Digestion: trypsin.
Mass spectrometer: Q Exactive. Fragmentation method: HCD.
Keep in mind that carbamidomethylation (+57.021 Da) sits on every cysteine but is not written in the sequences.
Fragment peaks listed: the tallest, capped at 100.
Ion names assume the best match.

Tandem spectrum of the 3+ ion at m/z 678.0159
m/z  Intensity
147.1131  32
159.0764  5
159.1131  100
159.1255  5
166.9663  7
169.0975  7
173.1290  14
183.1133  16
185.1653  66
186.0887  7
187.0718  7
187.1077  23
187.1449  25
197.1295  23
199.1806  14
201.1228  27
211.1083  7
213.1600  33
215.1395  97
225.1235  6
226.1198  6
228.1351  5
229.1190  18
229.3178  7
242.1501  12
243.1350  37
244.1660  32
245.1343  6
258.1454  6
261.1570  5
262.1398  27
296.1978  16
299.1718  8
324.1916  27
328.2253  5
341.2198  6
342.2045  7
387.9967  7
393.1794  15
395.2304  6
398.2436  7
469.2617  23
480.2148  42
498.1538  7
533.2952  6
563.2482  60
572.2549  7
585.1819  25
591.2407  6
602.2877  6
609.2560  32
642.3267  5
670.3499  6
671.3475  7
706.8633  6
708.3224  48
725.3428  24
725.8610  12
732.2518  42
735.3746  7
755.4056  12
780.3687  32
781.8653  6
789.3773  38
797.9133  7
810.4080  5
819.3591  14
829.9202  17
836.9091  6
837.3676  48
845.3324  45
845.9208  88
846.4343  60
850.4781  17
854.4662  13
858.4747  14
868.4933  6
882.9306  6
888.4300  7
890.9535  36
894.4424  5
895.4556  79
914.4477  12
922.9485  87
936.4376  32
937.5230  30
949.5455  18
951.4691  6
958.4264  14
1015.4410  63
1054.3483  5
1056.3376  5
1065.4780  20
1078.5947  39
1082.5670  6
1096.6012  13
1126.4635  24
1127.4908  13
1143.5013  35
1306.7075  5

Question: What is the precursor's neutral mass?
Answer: 2031.026 Da, which is the difference m/z − 1.00728 multiplied by 3.

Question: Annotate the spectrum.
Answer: y1 +K = 147.1131; y2 +D = 262.1398; y3 +M = 393.1794; y4 +S = 480.2148; y5 +E = 609.2560; y6 +V = 708.3224; y7 +E = 837.3676; y8 +V = 936.4376; y9 +E = 1065.4780; y12++ +REV = 725.3428; y13++ +Q = 789.3773; y14++ +L = 845.9208; y15++ +V = 895.4556; b2 +EL = 243.1350; b3 +V = 342.2045; b7 = 868.4933; b9 +VE = 1096.6012; y5-H2O = 591.2407; y7-H2O = 819.3591; y13-H2O++ = 780.3687; y14-H2O++ = 836.9091; b2-H2O = 225.1235; b3-H2O = 324.1916; b7-H2O = 850.4781; b8-H2O = 949.5455; b9-H2O = 1078.5947; b11-H2O = 1306.7075; a2 = 215.1395; int VLQ = 341.2198

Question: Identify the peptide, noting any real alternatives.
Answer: ELVLQREVEVEVESMDK [near certain, 99%]

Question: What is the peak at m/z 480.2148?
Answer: It is y4 at m/z 480.2148: the last 4 residues (SMDK), charge 1+.

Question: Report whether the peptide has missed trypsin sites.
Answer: 1 missed, following R6.

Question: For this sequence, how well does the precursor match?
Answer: Calculated m/z 678.0138 implies an error of +3.2 ppm.